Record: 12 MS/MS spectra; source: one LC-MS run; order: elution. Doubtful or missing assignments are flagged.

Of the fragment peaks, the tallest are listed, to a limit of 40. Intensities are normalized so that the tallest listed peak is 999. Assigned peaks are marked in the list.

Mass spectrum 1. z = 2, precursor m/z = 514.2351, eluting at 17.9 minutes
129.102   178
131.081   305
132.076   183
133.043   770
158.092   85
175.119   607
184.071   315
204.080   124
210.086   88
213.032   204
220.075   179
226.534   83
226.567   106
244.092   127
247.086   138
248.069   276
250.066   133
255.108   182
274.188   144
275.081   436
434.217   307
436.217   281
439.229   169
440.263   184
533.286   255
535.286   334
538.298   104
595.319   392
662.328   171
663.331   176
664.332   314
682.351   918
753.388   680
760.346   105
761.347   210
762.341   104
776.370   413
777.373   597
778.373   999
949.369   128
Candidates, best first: no confident match

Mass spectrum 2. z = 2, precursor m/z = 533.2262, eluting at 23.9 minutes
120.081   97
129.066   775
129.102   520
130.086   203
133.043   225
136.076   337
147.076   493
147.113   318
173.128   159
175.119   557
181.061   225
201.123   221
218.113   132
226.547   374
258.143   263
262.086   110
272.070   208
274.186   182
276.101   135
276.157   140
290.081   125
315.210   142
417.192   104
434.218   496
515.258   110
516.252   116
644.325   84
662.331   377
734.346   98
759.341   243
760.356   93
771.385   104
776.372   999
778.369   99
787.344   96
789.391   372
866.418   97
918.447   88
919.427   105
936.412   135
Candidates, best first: none found

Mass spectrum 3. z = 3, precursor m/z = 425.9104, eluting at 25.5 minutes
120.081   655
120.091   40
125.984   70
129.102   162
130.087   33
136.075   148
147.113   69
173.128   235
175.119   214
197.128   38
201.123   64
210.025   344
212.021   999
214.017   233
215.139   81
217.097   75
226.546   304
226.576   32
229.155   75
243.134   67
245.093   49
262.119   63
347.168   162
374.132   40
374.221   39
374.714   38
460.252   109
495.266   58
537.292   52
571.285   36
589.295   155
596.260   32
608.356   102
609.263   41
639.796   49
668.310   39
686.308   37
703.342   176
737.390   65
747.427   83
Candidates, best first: no peptide assigned

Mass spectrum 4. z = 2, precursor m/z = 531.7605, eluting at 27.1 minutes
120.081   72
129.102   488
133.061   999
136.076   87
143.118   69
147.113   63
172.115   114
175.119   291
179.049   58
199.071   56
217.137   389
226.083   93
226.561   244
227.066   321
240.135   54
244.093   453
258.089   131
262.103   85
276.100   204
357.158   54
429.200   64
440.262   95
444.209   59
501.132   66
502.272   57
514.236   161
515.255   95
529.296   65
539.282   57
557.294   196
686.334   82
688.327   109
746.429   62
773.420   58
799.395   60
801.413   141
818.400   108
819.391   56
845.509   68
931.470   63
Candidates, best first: unknown

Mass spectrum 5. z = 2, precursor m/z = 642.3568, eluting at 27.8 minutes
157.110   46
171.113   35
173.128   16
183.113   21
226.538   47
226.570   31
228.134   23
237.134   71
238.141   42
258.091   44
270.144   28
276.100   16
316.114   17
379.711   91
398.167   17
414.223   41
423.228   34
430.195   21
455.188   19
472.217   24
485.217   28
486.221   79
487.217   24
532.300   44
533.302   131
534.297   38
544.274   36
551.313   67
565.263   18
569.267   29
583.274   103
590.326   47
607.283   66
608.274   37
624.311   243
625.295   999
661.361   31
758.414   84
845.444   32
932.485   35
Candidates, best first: unassigned

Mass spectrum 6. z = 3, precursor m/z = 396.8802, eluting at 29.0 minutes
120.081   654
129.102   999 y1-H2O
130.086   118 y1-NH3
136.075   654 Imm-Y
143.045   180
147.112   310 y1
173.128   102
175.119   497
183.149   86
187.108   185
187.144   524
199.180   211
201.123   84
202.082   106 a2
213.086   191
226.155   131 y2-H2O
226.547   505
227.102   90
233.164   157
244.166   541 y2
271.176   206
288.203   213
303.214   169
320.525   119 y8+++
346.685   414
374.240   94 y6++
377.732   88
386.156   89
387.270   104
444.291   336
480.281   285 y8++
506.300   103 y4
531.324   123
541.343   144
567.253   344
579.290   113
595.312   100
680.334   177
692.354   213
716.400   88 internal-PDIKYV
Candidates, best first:
#1 NDPDIKYVPK (prob. 0.95)

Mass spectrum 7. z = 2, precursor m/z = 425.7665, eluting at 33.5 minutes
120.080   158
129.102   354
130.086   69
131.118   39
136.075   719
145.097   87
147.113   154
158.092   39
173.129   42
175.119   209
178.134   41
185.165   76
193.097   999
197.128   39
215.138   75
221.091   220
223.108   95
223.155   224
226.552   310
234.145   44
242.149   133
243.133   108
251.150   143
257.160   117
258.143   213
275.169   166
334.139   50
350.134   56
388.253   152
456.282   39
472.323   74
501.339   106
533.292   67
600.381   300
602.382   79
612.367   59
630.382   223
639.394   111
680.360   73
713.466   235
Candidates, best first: unassigned

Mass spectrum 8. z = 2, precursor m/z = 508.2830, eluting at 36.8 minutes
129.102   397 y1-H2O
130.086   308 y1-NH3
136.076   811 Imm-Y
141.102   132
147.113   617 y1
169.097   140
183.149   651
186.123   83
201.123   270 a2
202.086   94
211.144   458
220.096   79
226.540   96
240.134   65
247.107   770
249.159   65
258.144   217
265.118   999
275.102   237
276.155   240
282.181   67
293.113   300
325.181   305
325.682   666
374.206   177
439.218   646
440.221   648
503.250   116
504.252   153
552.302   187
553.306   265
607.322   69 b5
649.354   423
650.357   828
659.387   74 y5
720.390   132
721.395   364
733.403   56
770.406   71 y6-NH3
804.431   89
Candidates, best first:
#1 DIQHLYVK (prob. 0.55)
#2 NIEHLYVK (prob. 0.05)
More than one sequence is compatible with the scan.

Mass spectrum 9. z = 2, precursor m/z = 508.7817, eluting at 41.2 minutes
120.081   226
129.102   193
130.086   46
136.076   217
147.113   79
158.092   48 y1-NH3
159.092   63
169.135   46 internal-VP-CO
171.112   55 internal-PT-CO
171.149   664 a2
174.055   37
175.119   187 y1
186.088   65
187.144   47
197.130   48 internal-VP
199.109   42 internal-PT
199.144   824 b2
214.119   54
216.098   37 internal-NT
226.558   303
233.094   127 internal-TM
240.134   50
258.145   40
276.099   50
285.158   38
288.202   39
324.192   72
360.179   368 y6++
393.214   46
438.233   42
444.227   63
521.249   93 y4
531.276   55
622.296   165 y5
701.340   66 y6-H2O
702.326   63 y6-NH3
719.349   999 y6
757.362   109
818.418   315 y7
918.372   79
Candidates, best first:
#1 VVVPTMNTR (prob. 0.95)

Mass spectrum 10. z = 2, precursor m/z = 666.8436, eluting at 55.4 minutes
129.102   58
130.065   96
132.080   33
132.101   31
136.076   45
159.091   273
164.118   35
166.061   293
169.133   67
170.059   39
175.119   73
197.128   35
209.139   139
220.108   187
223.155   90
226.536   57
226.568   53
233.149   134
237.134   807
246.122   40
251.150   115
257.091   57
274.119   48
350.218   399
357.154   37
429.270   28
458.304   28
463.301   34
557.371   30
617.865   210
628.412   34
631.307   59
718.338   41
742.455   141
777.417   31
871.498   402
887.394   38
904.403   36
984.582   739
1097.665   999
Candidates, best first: no reliable match

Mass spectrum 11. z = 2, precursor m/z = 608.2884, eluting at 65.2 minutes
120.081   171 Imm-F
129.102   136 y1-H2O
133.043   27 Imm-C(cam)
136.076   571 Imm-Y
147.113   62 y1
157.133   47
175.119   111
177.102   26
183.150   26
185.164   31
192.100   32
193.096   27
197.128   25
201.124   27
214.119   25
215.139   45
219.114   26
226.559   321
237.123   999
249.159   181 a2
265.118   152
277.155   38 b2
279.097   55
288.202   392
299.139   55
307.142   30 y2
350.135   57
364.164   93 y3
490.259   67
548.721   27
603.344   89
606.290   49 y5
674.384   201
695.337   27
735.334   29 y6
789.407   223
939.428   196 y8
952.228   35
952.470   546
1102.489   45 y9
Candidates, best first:
#1 IYGFEEIGC[Carbamidomethyl]K (prob. 0.95)

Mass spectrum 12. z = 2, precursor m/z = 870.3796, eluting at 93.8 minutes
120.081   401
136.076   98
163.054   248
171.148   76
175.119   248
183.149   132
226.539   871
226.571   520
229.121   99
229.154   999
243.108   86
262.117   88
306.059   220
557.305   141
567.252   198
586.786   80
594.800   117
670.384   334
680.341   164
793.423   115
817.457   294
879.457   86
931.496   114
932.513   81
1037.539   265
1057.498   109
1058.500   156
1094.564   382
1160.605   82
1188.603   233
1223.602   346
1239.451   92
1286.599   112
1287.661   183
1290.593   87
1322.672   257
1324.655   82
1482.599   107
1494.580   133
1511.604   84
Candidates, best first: unidentified

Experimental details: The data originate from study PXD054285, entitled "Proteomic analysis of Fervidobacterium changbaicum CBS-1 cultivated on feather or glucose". Species: Fervidobacterium changbaicum. Conditions of this sample: strain: CBS-1; genome: CP026721. Cleavage enzyme: trypsin. The mass spectrometer was Orbitrap Exploris 480.